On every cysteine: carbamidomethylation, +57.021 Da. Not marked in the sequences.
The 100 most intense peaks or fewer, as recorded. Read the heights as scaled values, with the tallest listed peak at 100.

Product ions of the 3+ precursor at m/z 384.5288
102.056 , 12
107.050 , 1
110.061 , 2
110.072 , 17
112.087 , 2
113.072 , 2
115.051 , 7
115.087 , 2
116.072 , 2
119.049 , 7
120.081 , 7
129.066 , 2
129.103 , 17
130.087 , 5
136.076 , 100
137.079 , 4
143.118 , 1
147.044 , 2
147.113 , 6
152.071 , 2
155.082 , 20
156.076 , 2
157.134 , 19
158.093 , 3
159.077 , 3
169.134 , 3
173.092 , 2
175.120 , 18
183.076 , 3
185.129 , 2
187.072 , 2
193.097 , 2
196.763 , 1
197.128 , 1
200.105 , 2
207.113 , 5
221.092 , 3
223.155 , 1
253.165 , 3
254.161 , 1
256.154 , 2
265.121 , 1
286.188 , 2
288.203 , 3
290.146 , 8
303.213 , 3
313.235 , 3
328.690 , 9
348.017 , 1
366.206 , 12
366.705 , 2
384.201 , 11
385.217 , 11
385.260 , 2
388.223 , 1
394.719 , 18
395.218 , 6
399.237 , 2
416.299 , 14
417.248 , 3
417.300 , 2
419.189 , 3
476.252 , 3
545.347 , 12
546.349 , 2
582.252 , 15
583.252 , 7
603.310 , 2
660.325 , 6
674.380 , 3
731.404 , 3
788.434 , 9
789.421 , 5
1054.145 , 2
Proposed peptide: EAYGGEELRK, very strong, 99%
Modifications: none; Theoretical neutral mass: 1150.5619 Da; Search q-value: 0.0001; Species: Neurospora crassa
Interpreted peaks:
- imm Y, 136.08
- y_7++, 394.72
- y_1-H2O+, 129.10
- y_3+, 416.30
- y_4+, 545.35
- y_6++, 366.21
- a_1+, 102.06
- y_7+, 788.43
- y_5-H2O++, 328.69
- internal GG, 115.05
- y_1+, 147.11
- y_7++ isotope, 395.22
- y_1-NH3+, 130.09
- imm Y isotope, 137.08
- y_5+, 674.38
- internal YG, 221.09
- b_2-H2O+, 183.08
- y_6+, 731.40
- y_8++, 476.25
- y_2+, 303.21
- internal GE-CO, 159.08
- a_2+, 173.09
- internal GE, 187.07
- y_4+ isotope, 546.35
- y_3+ isotope, 417.30
- y_2-NH3+, 286.19
- internal YG-CO, 193.10
- y_6++ isotope, 366.71
- internal ELR, 399.24
- imm R-NH3, 112.09

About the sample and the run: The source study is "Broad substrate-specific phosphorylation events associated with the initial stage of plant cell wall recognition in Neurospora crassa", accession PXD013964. This one is from Neurospora crassa. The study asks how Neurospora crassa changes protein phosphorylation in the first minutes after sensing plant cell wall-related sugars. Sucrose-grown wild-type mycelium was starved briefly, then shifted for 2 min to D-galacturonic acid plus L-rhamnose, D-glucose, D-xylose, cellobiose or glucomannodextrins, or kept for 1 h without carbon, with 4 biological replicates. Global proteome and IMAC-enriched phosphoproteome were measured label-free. Recorded for this sample: strain: FGSC 2489; genotype: wild type; medium: Vogel's salts, pre-grown on 2% sucrose; treatment: D-xylose; dose: 2 mM; time: 2 minute. The enzyme used for digestion was trypsin. For these measurements the instrument was Q Exactive.